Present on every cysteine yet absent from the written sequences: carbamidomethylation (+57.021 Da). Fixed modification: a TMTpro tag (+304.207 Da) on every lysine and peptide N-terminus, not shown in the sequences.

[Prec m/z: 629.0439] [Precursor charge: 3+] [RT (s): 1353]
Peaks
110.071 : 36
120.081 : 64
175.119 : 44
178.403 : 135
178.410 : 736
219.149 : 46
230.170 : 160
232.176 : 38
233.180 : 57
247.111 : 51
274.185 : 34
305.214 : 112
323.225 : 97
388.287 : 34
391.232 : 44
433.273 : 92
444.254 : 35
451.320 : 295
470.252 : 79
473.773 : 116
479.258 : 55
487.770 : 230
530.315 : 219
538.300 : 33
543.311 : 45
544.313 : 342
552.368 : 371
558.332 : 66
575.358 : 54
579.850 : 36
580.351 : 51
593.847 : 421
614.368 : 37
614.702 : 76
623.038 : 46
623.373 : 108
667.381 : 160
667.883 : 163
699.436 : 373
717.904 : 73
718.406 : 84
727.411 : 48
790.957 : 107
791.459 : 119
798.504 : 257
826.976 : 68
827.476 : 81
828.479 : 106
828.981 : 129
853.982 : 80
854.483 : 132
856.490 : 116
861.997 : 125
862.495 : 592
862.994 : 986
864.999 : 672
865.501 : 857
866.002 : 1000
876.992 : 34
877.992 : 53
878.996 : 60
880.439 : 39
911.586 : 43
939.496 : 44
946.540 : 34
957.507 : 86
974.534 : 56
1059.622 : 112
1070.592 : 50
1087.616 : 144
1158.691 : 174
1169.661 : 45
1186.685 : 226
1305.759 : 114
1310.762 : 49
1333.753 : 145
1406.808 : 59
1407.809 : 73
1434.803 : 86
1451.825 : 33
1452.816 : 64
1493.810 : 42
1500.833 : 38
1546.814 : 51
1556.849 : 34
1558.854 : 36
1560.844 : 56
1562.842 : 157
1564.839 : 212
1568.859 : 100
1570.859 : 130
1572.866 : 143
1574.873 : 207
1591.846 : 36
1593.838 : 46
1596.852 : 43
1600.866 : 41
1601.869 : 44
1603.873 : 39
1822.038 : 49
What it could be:
  NRPTNSIVFTK	high
Theoretical neutral mass: 1884.1078 Da | Mass error: +1.1 ppm | Share of listed intensity explained: 34% | Backbone bonds with an ion: 7 of 10 | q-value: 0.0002 | Source protein: Glucose-6-phosphate isomerase (GPI, P06744) | Observed mass: 1884.110 Da | Cleavage: one end was not made by the enzyme | Residues the ladder does not order: N1-R2, P3-N5
Ions assigned: 593.847 [b8^2]; 699.436 [y3]; 552.368 [y2]; 544.313 [b7^2]; 451.320 [y1]; 798.504 [y4]; 487.770 [b6^2]; 1186.685 [b8]; 1158.691 [a8]; 667.883 [b9^2 M+1]; 667.381 [b9^2]; 1333.753 [b9]; 1087.616 [b7]; 1305.759 [a9]; 1059.622 [a7]; 305.214 [whole tag]; 623.373 [prec-NH3^3]; 1434.803 [b10]; 957.507 [b6-NH3]; 718.406 [b10^2 M+1]; 1407.809 [a10 M+1]; 717.904 [b10^2]; 558.332 [b2-NH3]; 120.081 [immonium F]; 1406.808 [a10]; 974.534 [b6]; 479.258 [b6-NH3^2]; 575.358 [b2]; 1070.592 [b7-NH3]; 1310.762 [y9]; 623.038 [prec-H2O^3]; 1169.661 [b8-NH3]; 911.586 [y5]; 444.254 [b5^2]; 946.540 [a6]

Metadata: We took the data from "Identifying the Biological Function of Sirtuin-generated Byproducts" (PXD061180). Sample species: Homo sapiens. Proteolysis: trypsin. The peptide ions were fragmented by HCD; the mass spectrometer was Orbitrap Fusion Lumos.